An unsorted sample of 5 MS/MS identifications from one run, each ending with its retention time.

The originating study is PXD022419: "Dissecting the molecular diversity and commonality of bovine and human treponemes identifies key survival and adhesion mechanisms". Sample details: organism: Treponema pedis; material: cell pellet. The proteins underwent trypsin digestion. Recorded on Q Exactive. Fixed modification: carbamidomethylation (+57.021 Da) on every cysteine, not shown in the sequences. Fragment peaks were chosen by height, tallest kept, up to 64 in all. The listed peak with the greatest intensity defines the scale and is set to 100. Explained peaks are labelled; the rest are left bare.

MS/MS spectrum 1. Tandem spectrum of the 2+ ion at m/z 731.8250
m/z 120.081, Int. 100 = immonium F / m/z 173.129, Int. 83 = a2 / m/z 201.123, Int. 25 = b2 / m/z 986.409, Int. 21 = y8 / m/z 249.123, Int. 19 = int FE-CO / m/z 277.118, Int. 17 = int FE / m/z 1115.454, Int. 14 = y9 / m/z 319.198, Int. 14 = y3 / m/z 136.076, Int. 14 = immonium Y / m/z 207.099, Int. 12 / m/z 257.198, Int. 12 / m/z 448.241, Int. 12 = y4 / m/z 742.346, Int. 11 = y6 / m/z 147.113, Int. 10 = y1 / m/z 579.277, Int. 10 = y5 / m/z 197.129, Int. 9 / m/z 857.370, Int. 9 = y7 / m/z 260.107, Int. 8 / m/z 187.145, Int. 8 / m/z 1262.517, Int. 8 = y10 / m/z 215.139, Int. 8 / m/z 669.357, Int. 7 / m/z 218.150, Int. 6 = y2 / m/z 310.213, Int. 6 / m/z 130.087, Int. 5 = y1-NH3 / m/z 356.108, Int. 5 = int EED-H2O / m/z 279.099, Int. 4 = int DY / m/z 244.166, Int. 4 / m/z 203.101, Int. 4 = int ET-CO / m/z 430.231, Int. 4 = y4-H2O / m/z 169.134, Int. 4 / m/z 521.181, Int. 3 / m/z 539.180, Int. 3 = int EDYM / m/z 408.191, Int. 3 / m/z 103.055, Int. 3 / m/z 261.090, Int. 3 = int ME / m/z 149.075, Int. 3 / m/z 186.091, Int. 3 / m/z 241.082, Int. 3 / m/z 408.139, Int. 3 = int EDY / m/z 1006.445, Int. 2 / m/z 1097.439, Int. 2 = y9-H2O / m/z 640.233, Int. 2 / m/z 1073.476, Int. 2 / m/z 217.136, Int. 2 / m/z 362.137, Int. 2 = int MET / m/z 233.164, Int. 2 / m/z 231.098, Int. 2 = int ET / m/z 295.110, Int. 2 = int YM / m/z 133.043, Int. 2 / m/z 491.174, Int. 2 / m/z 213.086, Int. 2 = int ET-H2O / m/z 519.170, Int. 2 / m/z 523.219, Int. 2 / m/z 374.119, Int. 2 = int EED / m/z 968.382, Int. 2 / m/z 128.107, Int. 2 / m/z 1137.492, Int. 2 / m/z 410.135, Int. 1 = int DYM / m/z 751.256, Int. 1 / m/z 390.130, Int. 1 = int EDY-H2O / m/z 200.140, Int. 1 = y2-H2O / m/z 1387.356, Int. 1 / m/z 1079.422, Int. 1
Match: SLFEEDYMETAK
ID confidence: 99%
Elution time: 48.1 minutes

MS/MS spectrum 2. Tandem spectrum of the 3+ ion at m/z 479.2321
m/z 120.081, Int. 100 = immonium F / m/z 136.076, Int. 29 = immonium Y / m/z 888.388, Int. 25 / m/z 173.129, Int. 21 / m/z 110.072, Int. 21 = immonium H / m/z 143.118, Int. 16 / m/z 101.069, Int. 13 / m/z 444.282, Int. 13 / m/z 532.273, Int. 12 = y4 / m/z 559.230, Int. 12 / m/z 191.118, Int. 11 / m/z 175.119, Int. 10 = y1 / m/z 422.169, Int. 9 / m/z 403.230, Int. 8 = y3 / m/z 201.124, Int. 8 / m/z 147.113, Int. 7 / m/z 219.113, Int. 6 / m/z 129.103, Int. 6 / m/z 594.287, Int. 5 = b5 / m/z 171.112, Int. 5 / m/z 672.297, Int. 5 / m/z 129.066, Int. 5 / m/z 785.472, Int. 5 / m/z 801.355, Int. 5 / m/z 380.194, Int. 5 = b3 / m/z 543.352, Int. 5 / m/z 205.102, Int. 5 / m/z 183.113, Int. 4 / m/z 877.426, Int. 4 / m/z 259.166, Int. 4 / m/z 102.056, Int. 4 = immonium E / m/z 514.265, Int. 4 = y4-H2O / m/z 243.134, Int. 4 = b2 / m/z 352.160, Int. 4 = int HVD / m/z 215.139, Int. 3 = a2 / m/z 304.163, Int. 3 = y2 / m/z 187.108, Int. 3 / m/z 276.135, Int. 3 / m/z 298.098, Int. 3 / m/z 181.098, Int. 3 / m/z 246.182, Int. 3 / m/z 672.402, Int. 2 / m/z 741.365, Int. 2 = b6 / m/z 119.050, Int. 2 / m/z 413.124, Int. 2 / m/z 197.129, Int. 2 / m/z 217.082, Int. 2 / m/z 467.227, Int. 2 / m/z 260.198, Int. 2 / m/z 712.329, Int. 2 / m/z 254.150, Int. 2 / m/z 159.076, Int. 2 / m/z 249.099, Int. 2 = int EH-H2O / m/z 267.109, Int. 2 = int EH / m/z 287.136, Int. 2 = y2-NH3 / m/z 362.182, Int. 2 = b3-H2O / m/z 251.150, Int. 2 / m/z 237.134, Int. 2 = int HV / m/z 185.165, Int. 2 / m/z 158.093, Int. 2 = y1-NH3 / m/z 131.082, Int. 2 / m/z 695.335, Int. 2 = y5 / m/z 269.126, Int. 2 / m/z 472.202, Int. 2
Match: IEHVDFYEVER
ID confidence: 99%
Another precursor seems to contribute: GAFASLSELHCDK (3+, m/z 478.90): b2 129.07, y1 147.11, b3 276.14, y3 422.17, y4 559.23, y6 801.36, y7 888.39
Elution time: 38.6 minutes

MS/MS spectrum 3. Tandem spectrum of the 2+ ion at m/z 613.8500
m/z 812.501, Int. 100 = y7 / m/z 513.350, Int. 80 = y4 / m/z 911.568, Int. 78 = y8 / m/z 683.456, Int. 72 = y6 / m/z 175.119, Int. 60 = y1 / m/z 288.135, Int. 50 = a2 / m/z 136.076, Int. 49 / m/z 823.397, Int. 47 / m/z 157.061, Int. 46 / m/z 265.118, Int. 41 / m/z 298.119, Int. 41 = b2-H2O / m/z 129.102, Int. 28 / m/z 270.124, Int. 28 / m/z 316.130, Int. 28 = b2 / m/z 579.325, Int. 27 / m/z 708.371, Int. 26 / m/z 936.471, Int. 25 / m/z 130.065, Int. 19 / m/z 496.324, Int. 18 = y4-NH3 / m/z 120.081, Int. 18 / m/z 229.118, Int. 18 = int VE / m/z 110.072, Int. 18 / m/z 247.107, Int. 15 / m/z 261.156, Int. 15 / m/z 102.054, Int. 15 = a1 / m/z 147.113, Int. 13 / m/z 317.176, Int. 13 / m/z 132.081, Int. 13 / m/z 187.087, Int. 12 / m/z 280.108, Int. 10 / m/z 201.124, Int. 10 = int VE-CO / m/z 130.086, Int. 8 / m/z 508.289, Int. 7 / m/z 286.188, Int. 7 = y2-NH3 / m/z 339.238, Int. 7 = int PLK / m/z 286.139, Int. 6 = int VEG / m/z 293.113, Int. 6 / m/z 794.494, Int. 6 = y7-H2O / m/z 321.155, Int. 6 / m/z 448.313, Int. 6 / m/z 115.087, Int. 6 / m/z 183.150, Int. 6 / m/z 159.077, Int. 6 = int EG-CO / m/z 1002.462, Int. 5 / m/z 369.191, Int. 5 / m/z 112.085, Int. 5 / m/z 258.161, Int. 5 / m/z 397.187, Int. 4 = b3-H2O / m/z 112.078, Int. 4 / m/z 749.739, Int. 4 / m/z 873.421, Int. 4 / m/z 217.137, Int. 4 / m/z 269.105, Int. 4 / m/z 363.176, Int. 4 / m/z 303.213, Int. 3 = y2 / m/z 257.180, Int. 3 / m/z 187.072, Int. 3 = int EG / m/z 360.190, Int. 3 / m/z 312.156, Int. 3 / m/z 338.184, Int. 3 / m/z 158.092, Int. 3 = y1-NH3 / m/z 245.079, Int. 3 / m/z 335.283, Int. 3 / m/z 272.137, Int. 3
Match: EWVEGIPLKR
ID confidence: 99%
Another precursor seems to contribute: EYIDEAGLYR (2+, m/z 614.80): b2 293.11, y2 338.18, y4 508.29, y5 579.33, y6 708.37, y7 823.40
Elution time: 41.3 minutes

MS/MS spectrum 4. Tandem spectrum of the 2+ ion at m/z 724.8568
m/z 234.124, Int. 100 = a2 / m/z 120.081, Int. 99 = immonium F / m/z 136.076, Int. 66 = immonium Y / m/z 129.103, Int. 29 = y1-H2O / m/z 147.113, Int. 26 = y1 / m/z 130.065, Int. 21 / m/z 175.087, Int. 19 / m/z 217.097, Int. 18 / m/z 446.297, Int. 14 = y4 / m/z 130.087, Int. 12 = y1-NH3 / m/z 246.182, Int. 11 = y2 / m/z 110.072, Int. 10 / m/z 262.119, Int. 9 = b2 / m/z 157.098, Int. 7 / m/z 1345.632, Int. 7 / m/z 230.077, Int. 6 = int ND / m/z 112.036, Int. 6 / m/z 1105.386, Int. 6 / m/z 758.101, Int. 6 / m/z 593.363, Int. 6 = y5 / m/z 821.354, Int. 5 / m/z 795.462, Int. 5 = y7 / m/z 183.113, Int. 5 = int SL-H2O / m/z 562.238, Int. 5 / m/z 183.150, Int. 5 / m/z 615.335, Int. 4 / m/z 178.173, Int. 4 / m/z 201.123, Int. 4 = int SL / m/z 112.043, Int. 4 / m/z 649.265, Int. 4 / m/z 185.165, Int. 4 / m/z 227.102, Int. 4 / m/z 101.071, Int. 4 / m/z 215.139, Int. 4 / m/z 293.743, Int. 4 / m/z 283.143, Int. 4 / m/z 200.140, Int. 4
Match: NFYNDTTFSLVK
ID confidence: 99%
Elution time: 53.2 minutes

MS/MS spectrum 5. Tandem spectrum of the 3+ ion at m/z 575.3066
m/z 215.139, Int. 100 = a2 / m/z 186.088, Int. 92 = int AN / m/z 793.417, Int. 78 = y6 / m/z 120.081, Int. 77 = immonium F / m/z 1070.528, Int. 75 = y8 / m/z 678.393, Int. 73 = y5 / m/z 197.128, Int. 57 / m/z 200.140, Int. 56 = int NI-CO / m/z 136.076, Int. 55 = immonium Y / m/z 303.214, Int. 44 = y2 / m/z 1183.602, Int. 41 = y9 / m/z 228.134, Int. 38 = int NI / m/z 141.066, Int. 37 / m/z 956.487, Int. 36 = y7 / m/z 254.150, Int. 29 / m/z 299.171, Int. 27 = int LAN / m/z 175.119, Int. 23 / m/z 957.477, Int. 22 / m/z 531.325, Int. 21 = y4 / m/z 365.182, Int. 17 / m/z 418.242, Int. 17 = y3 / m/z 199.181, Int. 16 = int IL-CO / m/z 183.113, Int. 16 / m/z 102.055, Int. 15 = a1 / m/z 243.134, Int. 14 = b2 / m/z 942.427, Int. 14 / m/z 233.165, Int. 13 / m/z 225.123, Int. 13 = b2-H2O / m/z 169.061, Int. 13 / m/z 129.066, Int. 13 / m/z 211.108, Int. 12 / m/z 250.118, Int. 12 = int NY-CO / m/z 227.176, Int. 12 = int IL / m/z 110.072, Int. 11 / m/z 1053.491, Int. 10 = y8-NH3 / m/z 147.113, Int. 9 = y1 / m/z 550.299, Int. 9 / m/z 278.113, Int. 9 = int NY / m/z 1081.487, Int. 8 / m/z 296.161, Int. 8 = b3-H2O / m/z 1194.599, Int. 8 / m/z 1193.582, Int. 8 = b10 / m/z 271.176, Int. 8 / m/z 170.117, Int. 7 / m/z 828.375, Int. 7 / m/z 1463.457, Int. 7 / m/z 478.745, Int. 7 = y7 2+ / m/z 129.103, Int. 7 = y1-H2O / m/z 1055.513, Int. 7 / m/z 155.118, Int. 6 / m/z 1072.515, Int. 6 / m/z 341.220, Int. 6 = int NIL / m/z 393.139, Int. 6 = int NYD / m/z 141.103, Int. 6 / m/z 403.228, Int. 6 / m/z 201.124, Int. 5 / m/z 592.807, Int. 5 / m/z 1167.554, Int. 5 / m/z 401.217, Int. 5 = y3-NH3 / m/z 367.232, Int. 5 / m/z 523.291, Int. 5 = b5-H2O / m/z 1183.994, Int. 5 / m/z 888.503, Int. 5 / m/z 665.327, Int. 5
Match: ELANILNYDFIDRK
ID confidence: 99%
Elution time: 56.8 minutes